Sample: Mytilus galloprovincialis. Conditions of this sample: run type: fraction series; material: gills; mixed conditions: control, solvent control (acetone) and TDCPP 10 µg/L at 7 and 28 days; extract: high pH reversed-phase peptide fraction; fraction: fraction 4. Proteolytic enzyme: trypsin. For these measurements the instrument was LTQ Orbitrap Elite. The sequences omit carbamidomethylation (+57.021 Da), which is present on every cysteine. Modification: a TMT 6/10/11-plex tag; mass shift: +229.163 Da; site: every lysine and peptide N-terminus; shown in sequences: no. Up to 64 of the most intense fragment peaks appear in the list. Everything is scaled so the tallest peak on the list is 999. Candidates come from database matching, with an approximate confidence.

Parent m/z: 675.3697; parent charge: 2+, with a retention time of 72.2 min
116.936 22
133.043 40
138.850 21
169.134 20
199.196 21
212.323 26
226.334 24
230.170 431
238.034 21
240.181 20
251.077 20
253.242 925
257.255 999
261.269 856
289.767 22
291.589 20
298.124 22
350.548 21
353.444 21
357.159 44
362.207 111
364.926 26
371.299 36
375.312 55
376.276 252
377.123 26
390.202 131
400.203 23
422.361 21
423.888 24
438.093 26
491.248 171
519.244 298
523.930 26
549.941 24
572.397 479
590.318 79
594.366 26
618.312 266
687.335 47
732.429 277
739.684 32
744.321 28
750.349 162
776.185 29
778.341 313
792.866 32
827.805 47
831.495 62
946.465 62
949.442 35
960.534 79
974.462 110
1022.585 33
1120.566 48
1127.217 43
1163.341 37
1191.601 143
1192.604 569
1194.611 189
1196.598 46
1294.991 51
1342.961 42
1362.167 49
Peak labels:
- y1 +K, 376.276
- y3 +PV, 572.397
- y4 +C, 732.429
- y5 +V, 831.495
- y6 +E, 960.534
- b1 +C, 390.202
- b2 +E, 519.244
- b3 +V, 618.312
- b4 +C, 778.341
- b6 +PV, 974.462
- a1, 362.207
- a2, 491.248
- a3, 590.318
- a4, 750.349
- a6, 946.465
- int. VCP, 357.159
- immonium C(cam), 133.043
- tag ion, 230.170
Candidate peptides:
  CEVCPVK	98%
Chemical formula: C52[13C]8H102N12[15N]2O16S2 | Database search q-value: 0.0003 | Observed mass: 1348.725 Da | Stretches of unproven order: P5-V6